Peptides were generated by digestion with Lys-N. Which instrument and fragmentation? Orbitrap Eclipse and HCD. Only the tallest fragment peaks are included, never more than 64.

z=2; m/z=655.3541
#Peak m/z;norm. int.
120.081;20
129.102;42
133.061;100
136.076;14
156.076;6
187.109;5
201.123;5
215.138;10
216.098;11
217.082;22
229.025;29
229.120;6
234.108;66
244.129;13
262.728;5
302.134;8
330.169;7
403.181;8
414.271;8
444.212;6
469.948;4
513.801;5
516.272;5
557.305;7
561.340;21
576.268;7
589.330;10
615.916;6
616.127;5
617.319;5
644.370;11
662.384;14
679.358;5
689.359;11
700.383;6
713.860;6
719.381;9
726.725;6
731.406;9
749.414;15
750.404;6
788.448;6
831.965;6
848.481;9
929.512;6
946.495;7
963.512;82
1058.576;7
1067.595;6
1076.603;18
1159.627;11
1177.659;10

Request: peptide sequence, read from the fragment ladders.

Precursor m/z 655.3541, charge 2+, neutral mass 1308.694 Da.

With a proton (1.007) as the starting point, the b ladder from the N-terminus reads:
b ion 414.271: +413.264 = a gap of unknown composition
b ion 561.340: +147.069 = F
b ion 662.384: +101.044 = T
b ion 749.414: +87.030 = S
b ion 848.481: +99.067 = V
b ion 963.512: +115.031 = D
b ion 1076.603: +113.091 = L/I
b ion 1177.659: +101.056 = T
Beyond the last b ion, up to the whole peptide (MH+, less water): 114.03 = N

These singly charged ions give only part of the sequence: <413.264>FTSVDLTN. L is written for L/I.

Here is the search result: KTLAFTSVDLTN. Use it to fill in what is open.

413.264 = KTLA (calculated 413.264)
The whole peptide comes to 1308.693 Da, against 1308.694 measured.

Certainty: 99%
Peaks accounted for:
120.081 imm(F)
133.061 y1
187.109 internal-SV
201.123 internal-DL-CO
215.138 internal-TL
216.098 y2-H2O
217.082 y2-NH3
229.120 internal-DL
234.108 y2
302.134 internal-SVD
330.169 y3-NH3
403.181 internal-TSVD
414.271 b4
444.212 y4-H2O
561.340 b5
589.330 b11²⁺
644.370 b6-H2O
662.384 b6
731.406 b7-H2O
749.414 b7
848.481 b8
946.495 b9-NH3
963.512 b9
1058.576 b10-H2O
1076.603 b10
1159.627 b11-H2O
1177.659 b11